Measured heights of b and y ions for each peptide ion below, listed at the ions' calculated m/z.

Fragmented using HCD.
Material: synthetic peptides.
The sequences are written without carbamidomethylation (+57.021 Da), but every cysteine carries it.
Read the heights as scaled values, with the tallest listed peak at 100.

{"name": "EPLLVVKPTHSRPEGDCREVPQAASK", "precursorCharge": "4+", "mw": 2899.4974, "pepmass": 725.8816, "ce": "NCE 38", "peaks": {"147.1128": [42, "y1"],"227.1026": [16, "b2"],"234.1448": [70, "y2"],"305.1819": [23, "y3"],"340.1867": [19, "b3"],"376.2191": [18, "y4"],"453.2699": [17, "b12^3"],"453.2708": [17, "b4"],"504.2776": [2, "y5"],"552.3392": [7, "b5"],"573.2902": [100, "y10^2"],"601.3304": [27, "y6"],"659.3145": [6, "y12^2"],"700.3988": [4, "y7"],"708.0080": [54, "y19^3"],"750.7063": [28, "y20^3"],"772.3621": [6, "y14^2"],"783.7291": [18, "y21^3"],"799.7496": [6, "b21^3"],"816.7520": [14, "y22^3"],"854.4466": [10, "y23^3"],"878.4730": [3, "b16^2"],"893.9286": [5, "y16^2"],"962.4581": [5, "y17^2"],"1012.9820": [4, "y18^2"],"1061.5083": [98, "y19^2"],"1125.5558": [14, "y20^2"],"1145.5731": [11, "y10"],"1175.0901": [9, "y21^2"],"1224.6243": [3, "y22^2"],"1543.7169": [4, "y14"]}}

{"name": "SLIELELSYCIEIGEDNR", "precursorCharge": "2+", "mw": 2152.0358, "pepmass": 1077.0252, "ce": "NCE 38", "peaks": {"175.1190": [24, "y1"],"201.1234": [53, "b2"],"289.1619": [100, "y2"],"314.2074": [27, "b3"],"404.1888": [16, "y3"],"443.2500": [32, "b4"],"533.2314": [7, "y4"],"556.3341": [9, "b5"],"590.2529": [48, "y5"],"685.3767": [9, "b6"],"703.3369": [36, "y6"],"832.3795": [28, "y7"],"945.4636": [19, "y8"],"1105.4943": [31, "y9"],"1268.5576": [30, "y10"],"1355.5896": [48, "y11"],"1468.6737": [20, "y12"],"1597.7163": [10, "y13"]}}

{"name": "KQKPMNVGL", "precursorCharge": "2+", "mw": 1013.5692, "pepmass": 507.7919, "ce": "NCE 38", "peaks": {"132.1019": [100, "y1"],"189.1234": [100, "y2"],"257.1608": [39, "b2"],"364.1996": [11, "b6^2"],"385.2558": [26, "b3"],"613.3490": [16, "b5"],"630.3279": [30, "y6"],"727.3920": [38, "b6"],"758.4229": [30, "y7"]}}

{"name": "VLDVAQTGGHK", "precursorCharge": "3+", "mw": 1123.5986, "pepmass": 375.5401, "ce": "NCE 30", "peaks": {"147.1128": [14, "y1"],"199.6110": [2, "y4^2"],"213.1598": [19, "b2"],"250.1348": [3, "y5^2"],"284.1717": [16, "y2"],"314.1641": [5, "y6^2"],"328.1867": [34, "b3"],"341.1932": [9, "y3"],"349.6826": [19, "y7^2"],"398.2146": [32, "y4"],"399.2169": [23, "y8^2"],"427.2551": [7, "b4"],"456.7303": [13, "y9^2"],"498.2922": [3, "b5"],"499.2623": [66, "y5"],"513.2723": [5, "y10^2"],"627.3209": [26, "y6"],"698.3580": [100, "y7"],"797.4265": [15, "y8"],"912.4534": [11, "y9"]}}

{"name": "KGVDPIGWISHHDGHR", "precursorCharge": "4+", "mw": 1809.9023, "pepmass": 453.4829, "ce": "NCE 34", "peaks": {"175.1190": [89, "y1"],"186.1237": [7, "b2"],"285.1921": [37, "b3"],"311.1462": [18, "y5^2"],"312.1779": [7, "y2"],"369.1993": [70, "y3"],"379.6757": [40, "y6^2"],"400.2191": [100, "b4"],"423.1917": [63, "y7^2"],"471.2375": [7, "y12^3"],"479.7337": [60, "y8^2"],"484.2263": [37, "y4"],"497.2718": [70, "b5"],"572.7734": [10, "y9^2"],"601.2841": [100, "y10^2"],"610.3559": [13, "b6"],"621.2852": [86, "y5"],"667.3774": [12, "b7"],"758.3441": [27, "y6"],"845.3761": [70, "y7"],"958.4602": [11, "y8"]}}